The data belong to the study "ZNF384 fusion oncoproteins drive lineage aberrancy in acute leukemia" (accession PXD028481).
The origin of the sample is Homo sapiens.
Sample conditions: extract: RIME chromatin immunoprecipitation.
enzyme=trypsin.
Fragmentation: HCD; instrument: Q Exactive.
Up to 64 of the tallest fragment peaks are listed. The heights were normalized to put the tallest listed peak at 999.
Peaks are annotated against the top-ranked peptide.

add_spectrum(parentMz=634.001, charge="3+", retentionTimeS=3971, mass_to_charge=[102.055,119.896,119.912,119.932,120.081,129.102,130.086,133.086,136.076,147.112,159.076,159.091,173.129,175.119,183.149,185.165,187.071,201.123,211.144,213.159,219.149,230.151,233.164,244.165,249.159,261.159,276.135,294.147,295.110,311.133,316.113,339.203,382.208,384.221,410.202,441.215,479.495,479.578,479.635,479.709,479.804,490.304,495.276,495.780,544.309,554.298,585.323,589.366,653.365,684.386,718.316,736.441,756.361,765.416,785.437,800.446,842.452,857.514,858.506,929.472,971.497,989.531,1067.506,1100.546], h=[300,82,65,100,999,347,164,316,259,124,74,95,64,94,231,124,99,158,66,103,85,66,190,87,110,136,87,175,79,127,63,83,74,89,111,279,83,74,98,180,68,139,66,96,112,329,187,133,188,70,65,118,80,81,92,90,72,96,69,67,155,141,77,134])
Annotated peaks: 102.06 = E immonium, 120.08 = F immonium, 129.10 = y1-H2O, 130.09 = y1-NH3, 147.11 = y1, 211.14 = b2-NH3, 276.14 = y2-H2O, 294.15 = y2, 316.11 = internal-GEE, 384.22 = b7-H2O²⁺, 441.22 = y3, 490.30 = y4-CH4SO, 554.30 = y4, 585.32 = b5, 589.37 = y5-CH4SO, 653.37 = y5, 684.39 = b6, 736.44 = y6-CH4SO, 785.44 = b7, 800.45 = y6, 842.45 = b8, 929.47 = y7, 971.50 = b9, 1100.55 = b10
Match: KVLEDVTGEEFVLFM[Oxidation]K, 0.99
Modified residues: oxidation on M15
Chemical formula: C87H138N18O27S
Theoretical neutral mass: 1898.9700 Da
Explained intensity: 50%
Cleavages seen: 11 of 15
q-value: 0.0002
From protein: Apoptosis inhibitor 5 (API5, Q9BZZ5)
Order not fixed by the main ion series: K1-D5